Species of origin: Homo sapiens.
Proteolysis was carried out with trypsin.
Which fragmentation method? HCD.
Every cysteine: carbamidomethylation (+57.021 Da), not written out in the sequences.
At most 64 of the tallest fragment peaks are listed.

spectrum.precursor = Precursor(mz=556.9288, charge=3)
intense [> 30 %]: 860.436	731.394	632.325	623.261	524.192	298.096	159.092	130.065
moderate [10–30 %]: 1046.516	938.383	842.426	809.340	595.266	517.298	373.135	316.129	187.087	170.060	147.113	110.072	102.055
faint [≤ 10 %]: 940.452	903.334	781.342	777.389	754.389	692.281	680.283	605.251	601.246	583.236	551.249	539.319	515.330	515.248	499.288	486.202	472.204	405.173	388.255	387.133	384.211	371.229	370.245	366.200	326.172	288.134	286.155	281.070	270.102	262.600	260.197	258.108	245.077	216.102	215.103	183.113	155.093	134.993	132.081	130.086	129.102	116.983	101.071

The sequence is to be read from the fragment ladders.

The neutral mass of the precursor (m/z 556.9288, 3+) is 1667.765 Da.

The y series goes from the C-terminus, and its starting value is water plus a proton (19.018):
y1 147.113: +128.095 = K
y2 260.197: +113.084 = L/I
y3 388.255: +128.058 = Q
y4 517.298: +129.043 = E
y5 632.325: +115.027 = D
y6 731.394: +99.069 = V
y7 860.436: +129.042 = E
y8 1046.516: +186.080 = W
From: last y ion; to: whole peptide (MH+); difference: 622.26 = an unresolved gap

b series (read from the N-terminus; start 1.007, a proton):
b2 298.096: +297.089 = a gap that fits C(+57.02) + H (order open)
b4 524.192: +226.096 = a gap that fits E + P (order open)
b5 623.261: +99.069 = V
b6 809.340: +186.079 = W
b7 938.383: +129.043 = E

Result: <297.089><226.096>VWEVDEQLK, incomplete where a mass is shown. Mass does not tell L from I, so L stands for either.

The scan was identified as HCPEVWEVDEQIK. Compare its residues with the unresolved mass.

The gap of 297.089 is HC(cam), calculated 297.090.
The gap of 226.096 is PE, calculated 226.095.
Whole peptide: calculated 1667.761 Da, measured 1667.765.

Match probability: 0.99
Interpreted peaks: 101.071 (imm Q), 102.055 (imm E), 110.072 (imm H), 129.102 (y1-H2O), 130.086 (y1-NH3), 147.113 (y1), 159.092 (imm W), 215.103 (internal-VD), 245.077 (internal-DE), 258.108 (internal-EQ), 260.197 (y2), 262.600 (b4++), 270.102 (a2), 286.155 (internal-VW), 288.134 (internal-WE-CO), 298.096 (b2), 316.129 (internal-WE), 326.172 (internal-PEV), 366.200 (y6++), 370.245 (y3-H2O), 371.229 (y3-NH3), 373.135 (internal-DEQ), 387.133 (internal-CPE), 388.255 (y3), 405.173 (b6++), 472.204 (internal-VDEQ), 486.202 (internal-CPEV), 499.288 (y4-H2O), 515.248 (y8-NH3++), 517.298 (y4), 524.192 (b4), 551.249 (prec-NH3+++), 595.266 (a5), 605.251 (b5-H2O), 623.261 (b5), 632.325 (y5), 731.394 (y6), 781.342 (a6), 809.340 (b6), 842.426 (y7-H2O), 860.436 (y7), 938.383 (b7), 1046.516 (y8)